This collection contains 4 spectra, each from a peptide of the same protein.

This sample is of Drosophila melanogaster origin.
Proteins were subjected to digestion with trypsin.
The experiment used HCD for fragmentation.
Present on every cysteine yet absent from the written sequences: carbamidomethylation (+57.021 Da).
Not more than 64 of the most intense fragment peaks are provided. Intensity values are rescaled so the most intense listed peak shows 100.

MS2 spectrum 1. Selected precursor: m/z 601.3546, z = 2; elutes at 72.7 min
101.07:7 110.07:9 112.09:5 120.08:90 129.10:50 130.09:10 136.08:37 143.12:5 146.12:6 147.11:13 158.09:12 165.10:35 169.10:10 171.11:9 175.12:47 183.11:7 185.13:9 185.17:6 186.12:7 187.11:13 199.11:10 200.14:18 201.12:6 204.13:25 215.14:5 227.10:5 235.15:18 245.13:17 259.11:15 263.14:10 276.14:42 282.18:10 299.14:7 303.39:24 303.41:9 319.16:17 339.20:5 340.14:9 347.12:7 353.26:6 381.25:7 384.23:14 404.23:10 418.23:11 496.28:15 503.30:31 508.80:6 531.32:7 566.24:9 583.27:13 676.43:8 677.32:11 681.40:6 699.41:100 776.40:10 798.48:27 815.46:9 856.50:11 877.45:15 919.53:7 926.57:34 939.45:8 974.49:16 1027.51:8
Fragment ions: 101.07 = immonium Q; 120.08 = immonium F; 129.10 = y1-H2O; 130.09 = y1-NH3; 147.11 = y1; 169.10 = int PA; 185.13 = int AI; 186.12 = y2-H2O; 187.11 = y2-NH3; 204.13 = y2; 259.11 = b2-NH3; 276.14 = b2; 282.18 = int PAI; 319.16 = y3; 381.25 = int VPAI; 384.23 = b7-NH3++; 404.23 = b3; 418.23 = y4; 496.28 = int PAIVD; 503.30 = b4; 531.32 = y5; 681.40 = y7-H2O; 699.41 = y7; 798.48 = y8; 926.57 = y9
Assignment: FQKVPAIVDGK
Reliability: almost certain, 99%

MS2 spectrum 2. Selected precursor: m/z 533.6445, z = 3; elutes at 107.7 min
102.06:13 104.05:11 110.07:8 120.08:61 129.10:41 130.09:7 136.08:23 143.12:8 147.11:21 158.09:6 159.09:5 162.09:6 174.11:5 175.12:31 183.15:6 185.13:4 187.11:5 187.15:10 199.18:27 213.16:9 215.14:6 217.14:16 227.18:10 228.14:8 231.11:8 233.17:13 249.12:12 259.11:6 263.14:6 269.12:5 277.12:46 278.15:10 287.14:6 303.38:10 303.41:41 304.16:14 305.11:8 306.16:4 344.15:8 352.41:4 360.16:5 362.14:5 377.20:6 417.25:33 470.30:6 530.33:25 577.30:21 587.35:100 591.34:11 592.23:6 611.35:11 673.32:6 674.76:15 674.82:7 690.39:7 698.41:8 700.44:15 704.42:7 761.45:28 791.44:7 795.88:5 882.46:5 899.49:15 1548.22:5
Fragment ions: 102.06 = immonium E; 158.09 = y1-NH3; 175.12 = y1; 199.18 = a2; 227.18 = b2; 287.14 = y2-NH3; 304.16 = y2; 344.15 = int DVE; 417.25 = y3; 470.30 = b4; 530.33 = y4; 587.35 = y5; 698.41 = b6; 700.44 = y6; 882.46 = b8-NH3; 899.49 = b8
Assignment: LIKDVESNLGLLER
Reliability: almost certain, 99%

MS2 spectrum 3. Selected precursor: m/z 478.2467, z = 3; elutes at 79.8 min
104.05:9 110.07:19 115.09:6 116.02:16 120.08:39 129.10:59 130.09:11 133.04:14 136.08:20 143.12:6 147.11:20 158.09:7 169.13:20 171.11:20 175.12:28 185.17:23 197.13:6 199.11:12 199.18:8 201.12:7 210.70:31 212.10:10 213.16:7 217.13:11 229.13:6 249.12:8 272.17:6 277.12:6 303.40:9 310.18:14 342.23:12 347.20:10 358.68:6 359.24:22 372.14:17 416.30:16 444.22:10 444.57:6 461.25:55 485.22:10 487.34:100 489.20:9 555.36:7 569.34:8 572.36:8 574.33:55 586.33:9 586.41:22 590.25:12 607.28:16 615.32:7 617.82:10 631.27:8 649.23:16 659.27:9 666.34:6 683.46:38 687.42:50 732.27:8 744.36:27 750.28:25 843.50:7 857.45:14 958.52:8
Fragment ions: 120.08 = immonium F; 129.10 = y1-H2O; 130.09 = y1-NH3; 133.04 = immonium C(cam); 147.11 = y1; 171.11 = a2; 199.11 = b2; 342.23 = y6++; 416.30 = y3; 444.57 = y11+++; 487.34 = y4; 489.20 = int PFED; 586.41 = y5; 590.25 = b5; 617.82 = y10++; 649.23 = int PFEDC; 666.34 = y11++; 683.46 = y6; 732.27 = b6-H2O; 750.28 = b6; 843.50 = y7; 958.52 = y8
Assignment: TPFEDCPVALRK
Reliability: almost certain, 99%
Looks chimeric with: MKPNCILINTAR/3 at m/z 477.59, with 175.12 = y1; 347.20 = y3; 461.25 = y4; 574.33 = y5; 631.27 = b5; 687.42 = y6; 744.36 = b6; 857.45 = b7

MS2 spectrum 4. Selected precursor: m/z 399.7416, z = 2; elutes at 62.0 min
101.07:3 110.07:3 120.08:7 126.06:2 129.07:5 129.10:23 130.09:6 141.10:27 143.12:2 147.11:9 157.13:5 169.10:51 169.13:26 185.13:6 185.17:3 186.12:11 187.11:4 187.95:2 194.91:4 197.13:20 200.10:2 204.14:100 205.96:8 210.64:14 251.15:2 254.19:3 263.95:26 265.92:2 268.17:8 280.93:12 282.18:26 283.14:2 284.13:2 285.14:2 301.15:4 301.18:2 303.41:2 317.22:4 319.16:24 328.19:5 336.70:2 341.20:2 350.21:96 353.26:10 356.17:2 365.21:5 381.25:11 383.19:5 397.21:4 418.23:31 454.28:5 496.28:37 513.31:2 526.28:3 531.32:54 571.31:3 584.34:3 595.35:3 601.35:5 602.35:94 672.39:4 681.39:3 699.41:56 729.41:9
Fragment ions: 129.10 = y1-H2O; 130.09 = y1-NH3; 141.10 = int PA-CO; 147.11 = y1; 157.13 = int AI-CO; 169.10 = int PA; 169.13 = a2; 185.13 = int AI; 186.12 = y2-H2O; 187.11 = y2-NH3; 197.13 = b2; 204.14 = y2; 268.17 = b3; 282.18 = int PAI; 301.15 = y3-H2O; 319.16 = y3; 328.19 = int IVD; 341.20 = y7-H2O++; 350.21 = y7++; 353.26 = a4; 381.25 = b4; 418.23 = y4; 496.28 = int PAIVD; 513.31 = y5-H2O; 531.32 = y5; 584.34 = y6-H2O; 595.35 = b6; 602.35 = y6; 681.39 = y7-H2O; 699.41 = y7
Assignment: VPAIVDGK
Reliability: almost certain, 99%

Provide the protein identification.
Glutathione S transferase T1 (GstT1, Q7K0B6).

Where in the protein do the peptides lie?
TPFEDCPVALRK (28-39), FQKVPAIVDGK (53-63), VPAIVDGK (56-63), LIKDVESNLGLLER (139-152).

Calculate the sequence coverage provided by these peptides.
37 of the 228 residues, or 16%.